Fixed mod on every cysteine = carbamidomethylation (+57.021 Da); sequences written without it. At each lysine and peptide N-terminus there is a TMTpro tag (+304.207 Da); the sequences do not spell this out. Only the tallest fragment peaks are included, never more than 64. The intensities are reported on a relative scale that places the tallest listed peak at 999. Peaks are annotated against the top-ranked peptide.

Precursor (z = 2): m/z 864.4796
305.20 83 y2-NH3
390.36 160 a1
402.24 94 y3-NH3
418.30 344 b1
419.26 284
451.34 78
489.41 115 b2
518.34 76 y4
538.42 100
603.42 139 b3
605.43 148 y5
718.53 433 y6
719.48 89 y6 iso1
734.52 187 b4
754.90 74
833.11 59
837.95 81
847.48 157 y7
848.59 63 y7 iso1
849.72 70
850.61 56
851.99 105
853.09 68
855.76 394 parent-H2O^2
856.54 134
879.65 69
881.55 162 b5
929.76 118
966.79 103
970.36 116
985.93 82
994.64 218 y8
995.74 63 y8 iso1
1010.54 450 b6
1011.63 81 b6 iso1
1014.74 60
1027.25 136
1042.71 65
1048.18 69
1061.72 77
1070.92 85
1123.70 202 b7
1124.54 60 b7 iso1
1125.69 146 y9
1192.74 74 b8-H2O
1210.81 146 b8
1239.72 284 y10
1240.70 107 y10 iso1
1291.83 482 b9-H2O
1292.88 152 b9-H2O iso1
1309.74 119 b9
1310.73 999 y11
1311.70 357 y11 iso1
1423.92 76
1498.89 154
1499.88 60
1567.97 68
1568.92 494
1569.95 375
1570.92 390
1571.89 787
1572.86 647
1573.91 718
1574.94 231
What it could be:
  IANMFELSVPFR (99%)
Chemical formula: C74[13C]7H127N17[15N]2O20S
Monoisotopic mass: 1726.9401 Da
Mass error: +2.6 ppm
Intensity explained: 52%
Backbone bonds with an ion: 9 of 11
Protein: Dedicator of cytokinesis protein 7 (DOCK7, Q96N67)
Protein positions: 1170-1181
Species: Homo sapiens
Order not shown by the fragments: P10-R12

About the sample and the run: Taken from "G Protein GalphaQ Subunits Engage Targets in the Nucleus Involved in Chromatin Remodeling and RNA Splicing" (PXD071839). Taxonomy: Homo sapiens. The enzyme used for digestion was trypsin. Instrument used: Orbitrap Fusion. Fragmentation used: CID. Low-resolution MS/MS; allow 0.5 m/z on fragment masses.